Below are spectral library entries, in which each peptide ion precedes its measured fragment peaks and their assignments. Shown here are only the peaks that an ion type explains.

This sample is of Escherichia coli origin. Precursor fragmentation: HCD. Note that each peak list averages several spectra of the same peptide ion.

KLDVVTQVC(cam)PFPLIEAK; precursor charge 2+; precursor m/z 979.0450
147.113 234 y_1
183.149 367 internal PL-CO
200.139 100 y_2-H2O
201.123 84 y_2-NH3
211.144 248 internal PL
214.191 75 a_2
215.103 92 internal DV
218.150 501 y_2
229.118 85 internal LD
230.113 113 internal TQ
242.186 102 b_2
324.228 137 internal PLI
328.187 120 internal LDV
339.203 161 b_3-H2O
347.192 391 y_3
357.213 329 b_3
405.159 115 internal C(cam)PF
428.290 313 a_4
438.274 95 b_4-H2O
453.271 222 internal PLIE
455.264 112 internal PFPL
456.281 447 b_4
460.276 309 y_4
524.308 102 internal PLIEA
527.356 387 a_5
555.350 542 b_5
638.388 80 b_6-H2O
656.399 192 b_6
670.413 999 y_6
692.868 92 b_12 2+
697.391 93 internal PFPLIE
749.415 86 b_13 2+
767.435 76 b_7-NH3
784.457 290 b_7
855.533 80 a_8
883.525 504 b_8
914.535 658 y_8
970.039 80 p-H2O 2+
970.536 154 p-NH3 2+
1043.555 388 b_9
1056.554 89 y_9-H2O
1057.548 117 y_9-NH3
1074.565 758 y_9
1173.633 408 y_10
1284.669 155 y_11-NH3
1287.677 417 b_11
1301.692 224 y_11
1402.741 758 y_12
1497.813 148 b_13
1501.803 354 y_13
1600.877 100 y_14
1610.899 119 b_14
1715.903 117 y_15
1739.939 82 b_15
Confidence: 99%